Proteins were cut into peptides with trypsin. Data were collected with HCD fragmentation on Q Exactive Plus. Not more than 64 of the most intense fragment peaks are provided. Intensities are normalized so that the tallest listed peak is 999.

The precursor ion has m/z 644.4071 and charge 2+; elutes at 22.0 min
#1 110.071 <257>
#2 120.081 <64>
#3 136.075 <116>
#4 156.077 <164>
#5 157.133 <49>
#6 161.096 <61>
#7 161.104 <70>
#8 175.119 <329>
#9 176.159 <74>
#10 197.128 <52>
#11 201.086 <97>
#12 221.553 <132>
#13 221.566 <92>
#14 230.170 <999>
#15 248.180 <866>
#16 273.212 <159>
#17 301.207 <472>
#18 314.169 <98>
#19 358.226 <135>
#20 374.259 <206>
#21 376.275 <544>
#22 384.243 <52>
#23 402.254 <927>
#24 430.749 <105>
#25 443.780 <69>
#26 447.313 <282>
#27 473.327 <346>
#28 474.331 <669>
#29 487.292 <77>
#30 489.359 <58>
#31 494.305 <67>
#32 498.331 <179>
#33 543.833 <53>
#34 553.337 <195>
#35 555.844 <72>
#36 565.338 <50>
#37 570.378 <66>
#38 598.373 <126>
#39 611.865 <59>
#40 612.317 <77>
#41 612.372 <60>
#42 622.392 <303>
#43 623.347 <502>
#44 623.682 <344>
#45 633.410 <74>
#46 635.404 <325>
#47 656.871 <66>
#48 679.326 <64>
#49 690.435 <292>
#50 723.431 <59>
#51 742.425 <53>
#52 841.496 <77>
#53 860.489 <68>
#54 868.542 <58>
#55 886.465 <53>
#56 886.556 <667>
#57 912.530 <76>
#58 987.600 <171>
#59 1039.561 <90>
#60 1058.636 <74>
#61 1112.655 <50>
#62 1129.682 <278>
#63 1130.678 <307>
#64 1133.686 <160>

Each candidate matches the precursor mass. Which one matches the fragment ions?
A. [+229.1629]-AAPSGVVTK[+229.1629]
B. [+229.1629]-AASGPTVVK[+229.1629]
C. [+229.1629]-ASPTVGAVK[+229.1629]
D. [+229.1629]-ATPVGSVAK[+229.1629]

D - [+229.1629]-ATPVGSVAK[+229.1629]. Matched b and y ions stand at 5 for A, 5 for B, 6 for C and 14 for D.

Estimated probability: 0.99
Ion assignments: 376.275 y1, 447.313 y2, 633.410 y4, 690.435 y5, 886.556 y7, 443.780 y7^2+, 987.600 y8, 494.305 y8^2+, 301.207 b1, 402.254 b2, 598.373 b4, 742.425 b6, 841.496 b7, 912.530 b8, 868.542 y7-H2O, 384.243 b2-H2O, 273.212 a1, 374.259 a2, 570.378 a4, 635.404 p-H2O^2+, 230.170 intact tag